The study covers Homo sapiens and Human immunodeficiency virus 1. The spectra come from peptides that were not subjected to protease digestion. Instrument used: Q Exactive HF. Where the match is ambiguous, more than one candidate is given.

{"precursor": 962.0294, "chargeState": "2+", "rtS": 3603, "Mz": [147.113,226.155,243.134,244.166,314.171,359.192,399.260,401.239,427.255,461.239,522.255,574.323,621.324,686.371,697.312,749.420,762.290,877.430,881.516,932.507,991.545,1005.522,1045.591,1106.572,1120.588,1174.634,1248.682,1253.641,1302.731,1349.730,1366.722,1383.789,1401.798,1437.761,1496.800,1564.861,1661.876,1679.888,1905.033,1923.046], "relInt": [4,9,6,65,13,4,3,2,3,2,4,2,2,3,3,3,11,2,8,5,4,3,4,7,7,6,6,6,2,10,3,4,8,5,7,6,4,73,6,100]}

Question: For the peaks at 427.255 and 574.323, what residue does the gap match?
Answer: The peaks are 147.068 apart, matching phenylalanine (F) with residue mass 147.068.

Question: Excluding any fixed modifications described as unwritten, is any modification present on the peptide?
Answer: No, nothing to report.

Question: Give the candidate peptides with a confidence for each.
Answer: LEALFTKELEKVYDPK [near certain]

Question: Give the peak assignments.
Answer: 147.113 y1, 226.155 y2-H2O, 243.134 b2, 244.166 y2, 314.171 b3, 359.192 y3, 399.260 a4, 427.255 b4, 461.239 internal-EALF, 522.255 y4, 574.323 b5, 621.324 y5, 749.420 y6, 932.507 b8, 991.545 y8, 1045.591 b9, 1120.588 y9, 1174.634 b10, 1248.682 y10, 1302.731 b11, 1349.730 y11, 1383.789 b12-H2O, 1401.798 b12, 1496.800 y12, 1564.861 b13, 1661.876 b14-H2O, 1679.888 b14, 1923.046 precursor

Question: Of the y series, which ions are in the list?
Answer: y1, y2, y3, y4, y5, y6, y8, y9, y10, y11 and y12.

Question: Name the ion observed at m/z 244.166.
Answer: Ion y2 is the peak at m/z 244.166: the last 2 residues (PK), charge 1+.